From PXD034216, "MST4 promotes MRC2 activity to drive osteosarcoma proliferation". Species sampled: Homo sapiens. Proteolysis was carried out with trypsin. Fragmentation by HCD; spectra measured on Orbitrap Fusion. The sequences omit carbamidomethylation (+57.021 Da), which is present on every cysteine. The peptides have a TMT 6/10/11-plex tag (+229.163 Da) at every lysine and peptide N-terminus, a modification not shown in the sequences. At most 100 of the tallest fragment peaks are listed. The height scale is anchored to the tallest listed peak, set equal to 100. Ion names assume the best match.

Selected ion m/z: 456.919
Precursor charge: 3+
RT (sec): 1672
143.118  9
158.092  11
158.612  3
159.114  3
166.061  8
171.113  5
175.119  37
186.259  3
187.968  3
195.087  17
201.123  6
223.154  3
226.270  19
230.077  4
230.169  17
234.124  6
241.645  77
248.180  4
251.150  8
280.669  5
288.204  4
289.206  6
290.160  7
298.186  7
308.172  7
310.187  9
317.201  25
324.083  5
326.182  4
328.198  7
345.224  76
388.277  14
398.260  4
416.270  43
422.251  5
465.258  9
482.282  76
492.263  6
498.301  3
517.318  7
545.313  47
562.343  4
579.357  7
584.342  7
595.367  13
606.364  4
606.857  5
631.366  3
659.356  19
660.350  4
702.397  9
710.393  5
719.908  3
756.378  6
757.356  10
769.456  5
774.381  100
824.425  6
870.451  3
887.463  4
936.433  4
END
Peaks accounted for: int. GL-28 = 143.118; y1-17 = 158.092; int. GL = 171.113; y1 = 175.119; int. HG = 195.087; int. IH-28 = 223.154; int. ND = 230.077; whole tag = 230.169; y4^2 = 241.645; int. IH = 251.150; y2 = 288.204; a1 = 289.206; y5^2 = 298.186; int. IHG = 308.172; b1 = 317.201; y3-17 = 328.198; y3 = 345.224; a2 = 388.277; b2-18 = 398.260; b2 = 416.270; y4-17 = 465.258; y4 = 482.282; a3 = 517.318; b3 = 545.313; y5 = 595.367; b4 = 659.356; y6 = 710.393; b5-18 = 756.378; b5-17 = 757.356; b5 = 774.381; b6 = 887.463
ID: SVENDIHGLR
Assignment confidence: secure
Could also be: none
PTMs: only the fixed ones | Chemical formula: C55[13C]4H98N17[15N]O19 | Calculated monoisotopic mass: 1367.7360 Da | Share of listed intensity explained: 80% | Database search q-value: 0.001 | From protein: Keratin, type I cytoskeletal 18 (KRT18, P05783) | Organism: Homo sapiens | Termini: one end was not made by the enzyme | Residues the ladder does not order: none